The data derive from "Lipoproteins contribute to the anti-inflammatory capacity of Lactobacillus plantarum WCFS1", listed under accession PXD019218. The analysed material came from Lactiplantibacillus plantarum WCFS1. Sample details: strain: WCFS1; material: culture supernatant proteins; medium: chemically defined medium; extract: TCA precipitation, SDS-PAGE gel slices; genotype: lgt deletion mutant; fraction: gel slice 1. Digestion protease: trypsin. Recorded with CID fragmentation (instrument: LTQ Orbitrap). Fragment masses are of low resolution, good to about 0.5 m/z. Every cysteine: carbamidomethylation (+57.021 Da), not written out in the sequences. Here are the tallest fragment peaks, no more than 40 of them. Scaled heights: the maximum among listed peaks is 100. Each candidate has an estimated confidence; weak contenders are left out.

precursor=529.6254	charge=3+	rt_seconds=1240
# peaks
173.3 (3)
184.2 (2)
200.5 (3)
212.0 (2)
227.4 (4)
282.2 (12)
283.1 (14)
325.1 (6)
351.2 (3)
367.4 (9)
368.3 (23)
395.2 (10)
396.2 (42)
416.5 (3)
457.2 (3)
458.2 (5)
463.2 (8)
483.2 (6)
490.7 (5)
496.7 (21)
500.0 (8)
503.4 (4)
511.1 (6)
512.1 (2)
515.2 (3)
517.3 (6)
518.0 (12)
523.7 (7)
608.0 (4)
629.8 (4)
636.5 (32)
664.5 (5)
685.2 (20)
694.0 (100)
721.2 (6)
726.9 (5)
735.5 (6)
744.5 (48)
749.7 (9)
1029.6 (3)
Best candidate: VTN[+0.9840]GGKTYTFTLRK (confidence 98%)
Modifications: deamidation on N3
Formula: C71H115N19O22
Theoretical neutral mass: 1585.8464 Da
Mass error: +5.0 ppm
Bond coverage: 8 of 13
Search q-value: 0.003
Organism: Lactiplantibacillus plantarum
Precursor neutral mass: 1585.854 Da
Marked peaks:
694.0	y12^2+
744.5	y13^2+
636.5	y11^2+
496.7	y13^3+
685.2	y12-18^2+ or y12-17^2+
463.2	y12^3+
523.7	prec-18^3+
721.2	b13^2+
735.5	y13-18^2+
517.3	y4
664.5	y5
608.0	y10^2+
515.2	y8^2+
1029.6	y8